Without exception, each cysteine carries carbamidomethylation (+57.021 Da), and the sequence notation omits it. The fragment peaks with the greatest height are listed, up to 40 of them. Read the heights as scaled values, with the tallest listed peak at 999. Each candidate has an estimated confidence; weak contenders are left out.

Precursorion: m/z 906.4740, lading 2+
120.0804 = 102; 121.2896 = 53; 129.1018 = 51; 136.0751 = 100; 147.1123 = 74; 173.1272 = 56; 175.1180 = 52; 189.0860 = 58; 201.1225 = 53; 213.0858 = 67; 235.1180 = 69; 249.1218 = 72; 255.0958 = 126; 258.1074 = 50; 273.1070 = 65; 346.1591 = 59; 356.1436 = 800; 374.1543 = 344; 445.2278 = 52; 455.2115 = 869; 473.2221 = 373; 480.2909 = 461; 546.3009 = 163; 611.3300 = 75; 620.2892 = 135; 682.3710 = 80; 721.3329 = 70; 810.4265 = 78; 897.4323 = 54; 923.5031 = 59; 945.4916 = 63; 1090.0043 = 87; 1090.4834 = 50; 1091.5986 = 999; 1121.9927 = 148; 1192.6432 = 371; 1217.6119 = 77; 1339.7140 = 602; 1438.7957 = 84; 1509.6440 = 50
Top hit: [+42.0106]-TETVFTPALQAMPHVK
P(correct): 99%
Modified residues: acetylation on the N-terminus
Elemental formula: C82H130N20O24S
Monoisotopic mass: 1810.9288 Da
Error: +2.6 ppm
Explained intensity: 86%
Cleavages seen: 11 of 15
Measured neutral mass: 1810.933 Da
Order not fixed by the main ion series: T1-E2, P7-A8, P13-V15
Peak assignments: 147.1123 [y1], 480.2909 [y4], 611.3300 [y5], 682.3710 [y6], 810.4265 [y7], 923.5031 [y8], 1091.5986 [y10], 546.3009 [y10²⁺], 1192.6432 [y11], 1339.7140 [y12], 273.1070 [b2], 374.1543 [b3], 473.2221 [b4], 620.2892 [b5], 721.3329 [b6], 129.1018 [y1-H2O], 255.0958 [b2-H2O], 356.1436 [b3-H2O], 455.2115 [b4-H2O], 346.1591 [a3], 445.2278 [a4], 173.1272 [int TV-CO], 201.1225 [int TV], 235.1180 [int PH], 249.1218 [int FT], 120.0804 [immonium F]

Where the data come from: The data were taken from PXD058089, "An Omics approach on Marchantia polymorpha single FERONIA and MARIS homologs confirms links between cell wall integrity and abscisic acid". Biological source: Marchantia polymorpha. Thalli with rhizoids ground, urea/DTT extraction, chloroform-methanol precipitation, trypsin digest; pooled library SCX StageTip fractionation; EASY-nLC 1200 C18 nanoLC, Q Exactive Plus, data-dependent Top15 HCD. Sample details: run type: fraction series; material: thallus with rhizoids; pooled conditions: Tak-1, Tak-2, Mpfer-1, Mpmri-1; extract: strong cation exchange fractionation; fraction: SCX fraction 6. The protease here was trypsin. How were the spectra acquired? On Q Exactive Plus, using HCD.